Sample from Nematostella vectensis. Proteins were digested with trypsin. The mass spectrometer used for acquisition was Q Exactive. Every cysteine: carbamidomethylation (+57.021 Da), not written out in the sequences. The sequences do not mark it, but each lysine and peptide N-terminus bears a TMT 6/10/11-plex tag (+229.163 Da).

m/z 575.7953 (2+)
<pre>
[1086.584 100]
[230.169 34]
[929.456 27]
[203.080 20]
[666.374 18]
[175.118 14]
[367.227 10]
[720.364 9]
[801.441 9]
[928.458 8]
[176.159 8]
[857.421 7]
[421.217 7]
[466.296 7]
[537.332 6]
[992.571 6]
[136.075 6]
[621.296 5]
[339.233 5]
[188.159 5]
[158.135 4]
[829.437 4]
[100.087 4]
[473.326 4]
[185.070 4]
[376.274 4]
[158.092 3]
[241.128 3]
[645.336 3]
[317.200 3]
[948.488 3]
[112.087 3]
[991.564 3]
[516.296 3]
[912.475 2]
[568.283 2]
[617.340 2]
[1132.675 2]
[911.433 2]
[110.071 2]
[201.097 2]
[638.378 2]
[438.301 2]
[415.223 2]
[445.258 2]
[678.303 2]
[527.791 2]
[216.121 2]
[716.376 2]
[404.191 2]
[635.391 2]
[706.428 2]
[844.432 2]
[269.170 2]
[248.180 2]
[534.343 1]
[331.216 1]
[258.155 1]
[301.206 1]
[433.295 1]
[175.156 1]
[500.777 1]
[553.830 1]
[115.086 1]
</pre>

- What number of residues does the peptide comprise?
  7 residues long.

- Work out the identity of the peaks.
  175.118 -> y1, 367.227 -> b1, 466.296 -> b2, 537.332 -> b3, 666.374 -> b4, 829.437 -> b5, 415.223 -> b5^2, 158.092 -> y1-NH3, 258.155 -> y2-CH4SO, 421.217 -> y3-CH4SO, 621.296 -> y5-CH4SO, 720.364 -> y6-CH4SO, 912.475 -> b6-CH4SO, 339.233 -> a1, 438.301 -> a2, 638.378 -> a4, 801.441 -> a5, 110.071 -> immonium H, 112.087 -> immonium R-NH3, 136.075 -> immonium Y, 230.169 -> intact tag

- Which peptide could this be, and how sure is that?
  {"HVAEYM(+15.99)R": "99%"}

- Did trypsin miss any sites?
  It has none.

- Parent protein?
  Large ribosomal subunit protein uL18 (NEMVEDRAFT_v1g179973, A7RMX8), residues 203 to 209.